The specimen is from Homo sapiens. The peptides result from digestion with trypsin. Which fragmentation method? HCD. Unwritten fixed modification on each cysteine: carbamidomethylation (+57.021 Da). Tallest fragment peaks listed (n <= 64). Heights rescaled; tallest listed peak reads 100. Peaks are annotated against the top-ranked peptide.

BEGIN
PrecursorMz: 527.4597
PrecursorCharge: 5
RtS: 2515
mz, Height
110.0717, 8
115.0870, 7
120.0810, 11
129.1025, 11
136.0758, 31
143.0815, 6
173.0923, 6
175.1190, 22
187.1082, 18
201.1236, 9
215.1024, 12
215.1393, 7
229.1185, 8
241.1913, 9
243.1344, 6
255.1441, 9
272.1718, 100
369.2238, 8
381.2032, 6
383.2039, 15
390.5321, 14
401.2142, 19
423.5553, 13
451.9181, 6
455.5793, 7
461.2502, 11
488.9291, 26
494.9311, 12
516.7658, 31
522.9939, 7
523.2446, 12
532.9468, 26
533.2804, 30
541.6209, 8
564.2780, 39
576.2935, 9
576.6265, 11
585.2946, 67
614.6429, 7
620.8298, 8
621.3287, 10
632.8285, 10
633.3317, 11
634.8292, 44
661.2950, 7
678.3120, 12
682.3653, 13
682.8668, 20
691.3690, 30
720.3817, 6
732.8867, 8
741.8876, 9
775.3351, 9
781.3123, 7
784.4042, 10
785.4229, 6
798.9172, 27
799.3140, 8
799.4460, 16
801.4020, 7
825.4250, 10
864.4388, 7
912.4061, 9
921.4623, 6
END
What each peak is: 175.12 = y1 +R, 272.17 = y2 +P, 401.21 = y3 +E, 564.28 = y4 +Y, 516.77 = b8++, 585.29 = b9++ +H, 390.53 = b9+++, 634.83 = b10++ +V, 423.56 = b10+++, 691.37 = b11++ +I, 461.25 = b11+++, 741.89 = b12++ +T, 494.93 = b12+++, 798.92 = b13++ +N, 532.95 = b13+++, 864.44 = b14++ +M, 576.63 = b14+++, 921.46 = b15++ +N, 614.64 = b15+++, 255.14 = y2-NH3, 383.20 = y3-H2O, 661.30 = y5-NH3, 775.34 = y6-NH3, 576.29 = b9-H2O++, 682.37 = b11-H2O++, 732.89 = b12-H2O++, 215.14 = internal-TI, 110.07 = Imm-H, 120.08 = Imm-F, 136.08 = Imm-Y, 533.28 = b13+++ 13C, 682.87 = b11-H2O++ 13C
Leading candidate: RDQTIRFDHVITNMNNNYEPR [99%]
PTMs: none; Calculated monoisotopic mass: 2632.2565 Da